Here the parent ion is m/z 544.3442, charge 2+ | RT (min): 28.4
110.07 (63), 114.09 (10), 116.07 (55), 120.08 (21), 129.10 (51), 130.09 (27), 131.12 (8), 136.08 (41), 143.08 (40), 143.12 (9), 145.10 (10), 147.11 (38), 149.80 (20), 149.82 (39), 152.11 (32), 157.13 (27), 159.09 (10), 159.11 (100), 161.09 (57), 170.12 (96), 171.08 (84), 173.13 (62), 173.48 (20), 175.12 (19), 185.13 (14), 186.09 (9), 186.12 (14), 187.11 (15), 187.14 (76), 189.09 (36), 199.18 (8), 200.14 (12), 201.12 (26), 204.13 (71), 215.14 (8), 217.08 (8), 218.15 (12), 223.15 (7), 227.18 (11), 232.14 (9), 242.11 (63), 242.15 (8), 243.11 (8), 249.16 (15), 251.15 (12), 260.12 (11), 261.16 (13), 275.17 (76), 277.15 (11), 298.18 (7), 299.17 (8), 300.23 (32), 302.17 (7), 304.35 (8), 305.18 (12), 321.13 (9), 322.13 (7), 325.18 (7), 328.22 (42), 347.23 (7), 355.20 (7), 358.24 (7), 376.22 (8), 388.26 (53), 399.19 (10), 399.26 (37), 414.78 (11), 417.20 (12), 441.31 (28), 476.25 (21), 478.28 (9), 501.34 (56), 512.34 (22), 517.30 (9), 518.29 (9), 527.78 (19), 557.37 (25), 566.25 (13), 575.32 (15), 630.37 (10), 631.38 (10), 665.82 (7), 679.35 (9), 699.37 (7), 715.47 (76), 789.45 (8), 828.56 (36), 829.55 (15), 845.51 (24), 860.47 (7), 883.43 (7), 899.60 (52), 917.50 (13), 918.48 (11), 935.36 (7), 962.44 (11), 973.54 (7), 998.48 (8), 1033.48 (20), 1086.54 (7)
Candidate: STALK[+86.0368]ILAGK
Probability correct: 90%
Molecular formula: C49H90N12O15
Theoretical neutral mass: 1086.6649 Da
Precursor error: +8.3 ppm
Share of listed intensity explained: 40%
Bond coverage: 8 of 9
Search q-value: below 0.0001
Organism: Mus musculus
Precursor neutral mass: 1086.674 Da
Order not fixed by the main ion series: S1-T2
Fragment matches:
y1+: 147.11
y2+: 204.13
y3+: 275.17
y4+: 388.26
y5+: 501.34
y6+: 715.47
y6++: 358.24
y7+: 828.56
y7++: 414.78
y8+: 899.60
b2+: 189.09
b3+: 260.12
y1-H2O+: 129.10
y1-NH3+: 130.09
y2-H2O+: 186.12
y2-NH3+: 187.11
b2-H2O+: 171.08
b3-H2O+: 242.11
b4-H2O+: 355.20
a2+: 161.09
int. LAG: 242.15
int. ALK[+86.0368]: 399.26
int. LK[+86.0368]I: 441.31
int. ALK[+86.0368]I: 512.34

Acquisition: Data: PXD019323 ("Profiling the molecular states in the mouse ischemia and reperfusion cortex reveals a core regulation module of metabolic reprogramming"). Origin (species): Mus musculus. The study examines how lactate accumulating during the ischemia stage of ischemic stroke affects brain injury through protein lysine lactylation. Label-free proteome and lactylproteome profiling compared mouse ischemic cortex from sham mice, mice after 6 h ischemia, and mice after 1.5 h ischemia plus 24 h reperfusion, with three replicates per group. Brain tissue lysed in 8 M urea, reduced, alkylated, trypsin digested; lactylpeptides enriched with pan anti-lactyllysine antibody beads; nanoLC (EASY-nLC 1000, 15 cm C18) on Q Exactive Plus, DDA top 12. Digestion protease: trypsin. Setup: Q Exactive Plus, HCD.